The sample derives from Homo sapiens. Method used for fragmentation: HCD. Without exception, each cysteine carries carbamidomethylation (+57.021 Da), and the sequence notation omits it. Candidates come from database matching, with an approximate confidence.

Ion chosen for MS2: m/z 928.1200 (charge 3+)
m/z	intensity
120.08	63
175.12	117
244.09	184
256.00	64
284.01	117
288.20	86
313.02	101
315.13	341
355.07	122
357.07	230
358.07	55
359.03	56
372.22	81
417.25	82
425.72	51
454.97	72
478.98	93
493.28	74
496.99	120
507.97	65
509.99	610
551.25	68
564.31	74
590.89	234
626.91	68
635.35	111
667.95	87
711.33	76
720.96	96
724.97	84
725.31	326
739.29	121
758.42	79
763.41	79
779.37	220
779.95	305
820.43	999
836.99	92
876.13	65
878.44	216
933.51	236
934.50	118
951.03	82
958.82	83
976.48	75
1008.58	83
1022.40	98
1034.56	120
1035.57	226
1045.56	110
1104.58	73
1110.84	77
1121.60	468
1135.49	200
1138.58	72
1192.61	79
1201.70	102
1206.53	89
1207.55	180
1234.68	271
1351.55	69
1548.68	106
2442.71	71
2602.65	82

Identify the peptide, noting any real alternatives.
* [Carbamyl]-HILECHNGMAQDVISTIGQAFELR (secure, 99%)

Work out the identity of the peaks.
y1 +R: 175.12
y2 +L: 288.20
y3 +E: 417.25
y4 +F: 564.31
y5 +A: 635.35
y6 +Q: 763.41
y7 +G: 820.43
y8 +I: 933.51
y9 +T: 1034.56
y10 +S: 1121.60
y11 +I: 1234.68
b9: 1135.49
b10 +A: 1206.53
b12++ +QD: 725.31
b13 +V: 1548.68
y10-NH3: 1104.58
int AQD: 315.13
Imm-F: 120.08